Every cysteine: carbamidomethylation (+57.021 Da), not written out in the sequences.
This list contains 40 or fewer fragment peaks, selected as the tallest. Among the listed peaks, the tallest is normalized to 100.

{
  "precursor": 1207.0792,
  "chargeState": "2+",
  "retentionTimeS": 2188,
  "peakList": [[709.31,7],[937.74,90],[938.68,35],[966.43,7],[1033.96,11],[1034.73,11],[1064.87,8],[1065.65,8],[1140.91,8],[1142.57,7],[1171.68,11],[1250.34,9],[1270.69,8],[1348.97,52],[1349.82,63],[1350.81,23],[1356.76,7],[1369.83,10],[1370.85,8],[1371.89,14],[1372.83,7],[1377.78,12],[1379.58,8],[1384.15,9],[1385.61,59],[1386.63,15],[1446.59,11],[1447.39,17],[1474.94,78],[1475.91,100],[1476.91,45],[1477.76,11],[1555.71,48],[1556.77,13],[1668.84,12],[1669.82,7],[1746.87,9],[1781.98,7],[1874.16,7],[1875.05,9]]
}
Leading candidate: SLSADGTLIGIDQDDFALDYAGR
Assignment confidence: 90%
Elemental formula: C104H161N27O39
Calculated monoisotopic mass: 2412.1445 Da
Precursor error: -0.3 ppm
Share of listed intensity explained: 20%
Bonds covered: 6 of 22
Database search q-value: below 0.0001
Source protein: Ribosomal RNA small subunit methyltransferase H (rsmH, A0AAC9QXX8)
Measured neutral mass: 2412.144 Da
Order not fixed by the main ion series: S1-T7, G10-I11, D14-R23
Peak annotations: 1142.57 y10, 1270.69 y11 +Q, 1385.61 y12 +D, 1555.71 y14 +GI, 1668.84 y15 +I, 1781.98 y16 +L, 1369.83 b14-NH3, 1370.85 b14-NH3 M+1, 1556.77 y14 M+1, 1669.82 y15 M+1

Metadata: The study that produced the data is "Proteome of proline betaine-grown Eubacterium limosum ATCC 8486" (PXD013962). Sample source (organism): Eubacterium limosum. Recorded for this sample: strain: ATCC 8486; material: cells; medium: defined medium with 50 mM proline betaine; treatment: growth substrate proline betaine. Protein cleavage by trypsin. MS instrument: Orbitrap Fusion. MS2 resolution: low (0.5 m/z tolerance).